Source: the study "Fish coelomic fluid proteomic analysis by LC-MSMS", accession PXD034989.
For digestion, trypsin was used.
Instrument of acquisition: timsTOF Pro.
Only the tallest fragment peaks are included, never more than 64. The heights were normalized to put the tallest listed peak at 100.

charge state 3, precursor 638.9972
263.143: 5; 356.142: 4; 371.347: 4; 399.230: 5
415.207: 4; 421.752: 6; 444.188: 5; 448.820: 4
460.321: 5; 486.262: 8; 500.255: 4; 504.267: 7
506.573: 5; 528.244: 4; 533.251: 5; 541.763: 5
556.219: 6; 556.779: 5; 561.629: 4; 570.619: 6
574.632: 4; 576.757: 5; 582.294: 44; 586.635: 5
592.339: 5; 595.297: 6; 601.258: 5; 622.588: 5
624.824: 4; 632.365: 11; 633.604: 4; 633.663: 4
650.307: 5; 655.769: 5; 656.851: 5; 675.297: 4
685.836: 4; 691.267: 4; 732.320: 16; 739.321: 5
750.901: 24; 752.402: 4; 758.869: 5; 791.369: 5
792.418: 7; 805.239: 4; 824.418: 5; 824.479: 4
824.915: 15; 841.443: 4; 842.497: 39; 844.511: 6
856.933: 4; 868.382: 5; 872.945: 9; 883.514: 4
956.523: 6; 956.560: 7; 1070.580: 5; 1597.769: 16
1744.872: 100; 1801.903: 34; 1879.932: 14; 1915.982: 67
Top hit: LGPM[Oxidation]STELNNPLKEIDK
P(correct): 99%
Modifications: oxidation on M4; Molecular formula: C82H139N21O29S; Calculated mass: 1913.9768 Da; Error: -3.7 ppm; Bond coverage: 10 of 16; From protein: Ectonucleotide pyrophosphatase/phosphodiesterase 2 (enpp2, A0A8C7RPN8); Position in protein: 303-319; Measured neutral mass: 1913.970 Da; Stretches of unproven order: S5-T6, P11-L12, E14-K17
Assignments:
y4	504.267
y5 +K	632.365
y7 +PL	842.497
y7^2+	421.752
y9 +NN	1070.580
y10^2+ +L	592.339
y11^2+ +E	656.851
y13^2+ +ST	750.901
y14^2+ +M[Oxidation]	824.418
y15 +P	1744.872
y15^2+	872.945
y16 +G	1801.903
b4	415.207
b7 +STE	732.320
y4-H2O	486.262
y7-H2O	824.479
y14-CH4SO^2+	792.418